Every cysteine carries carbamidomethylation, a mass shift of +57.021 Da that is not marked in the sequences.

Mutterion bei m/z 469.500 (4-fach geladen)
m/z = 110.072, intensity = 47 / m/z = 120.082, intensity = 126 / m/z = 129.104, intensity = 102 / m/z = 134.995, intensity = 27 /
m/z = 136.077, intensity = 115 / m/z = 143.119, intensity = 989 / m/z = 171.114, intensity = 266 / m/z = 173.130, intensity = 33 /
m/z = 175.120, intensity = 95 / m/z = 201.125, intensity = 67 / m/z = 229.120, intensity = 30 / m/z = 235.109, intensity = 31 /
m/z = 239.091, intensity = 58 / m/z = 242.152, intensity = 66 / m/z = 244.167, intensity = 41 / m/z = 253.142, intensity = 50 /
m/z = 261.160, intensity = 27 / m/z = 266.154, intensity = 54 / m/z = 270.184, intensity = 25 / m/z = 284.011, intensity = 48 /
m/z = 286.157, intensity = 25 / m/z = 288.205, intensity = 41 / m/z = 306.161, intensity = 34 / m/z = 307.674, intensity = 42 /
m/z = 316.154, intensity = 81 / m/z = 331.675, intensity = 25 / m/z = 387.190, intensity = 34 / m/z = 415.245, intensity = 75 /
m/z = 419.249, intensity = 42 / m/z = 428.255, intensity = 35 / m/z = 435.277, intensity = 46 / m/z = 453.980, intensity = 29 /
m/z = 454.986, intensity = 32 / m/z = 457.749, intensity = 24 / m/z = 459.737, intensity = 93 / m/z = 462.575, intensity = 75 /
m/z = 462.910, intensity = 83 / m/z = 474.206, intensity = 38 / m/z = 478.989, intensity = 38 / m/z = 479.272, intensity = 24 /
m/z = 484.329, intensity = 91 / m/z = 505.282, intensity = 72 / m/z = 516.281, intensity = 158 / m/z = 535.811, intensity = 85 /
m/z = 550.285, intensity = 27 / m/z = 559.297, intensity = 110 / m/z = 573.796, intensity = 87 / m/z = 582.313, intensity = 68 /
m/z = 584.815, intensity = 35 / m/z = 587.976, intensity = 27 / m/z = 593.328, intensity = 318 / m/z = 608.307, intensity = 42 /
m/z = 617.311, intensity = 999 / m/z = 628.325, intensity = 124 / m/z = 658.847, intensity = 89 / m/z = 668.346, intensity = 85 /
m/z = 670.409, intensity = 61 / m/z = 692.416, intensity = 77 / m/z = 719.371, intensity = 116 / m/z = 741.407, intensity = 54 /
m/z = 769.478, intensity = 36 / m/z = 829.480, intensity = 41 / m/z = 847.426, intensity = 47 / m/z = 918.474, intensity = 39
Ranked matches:
- ITEKGISDLAQHYLMR	90%
Explained intensity: 35%
Cleavages seen: 11 of 15
Neutral mass: 1873.971 Da
Order taken from the database: T2-I6
Peak labels: 175.120: y1 | 306.161: y2 | 419.249: y3 | 582.313: y4 | 719.371: y5 | 847.426: y6 | 918.474: y7 | 459.737: y7^2 | 516.281: y8^2 | 573.796: y9^2 | 617.311: y10^2 | 587.976: y15^3 | 479.272: b9^2 | 608.307: y10-H2O^2 | 316.154: internal-ISD | 387.190: internal-SDLA | 110.072: imm(H) | 136.077: imm(Y)
Looks chimeric with: LKGEMMDLQHGSLFLR/4 at m/z 469.50, with 288.205: y2 | 428.255: b4 | 435.277: y3 | 559.297: b5 | 692.416: y6 | 829.480: y7

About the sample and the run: The sample was sourced from Homo sapiens. These are HCD spectra.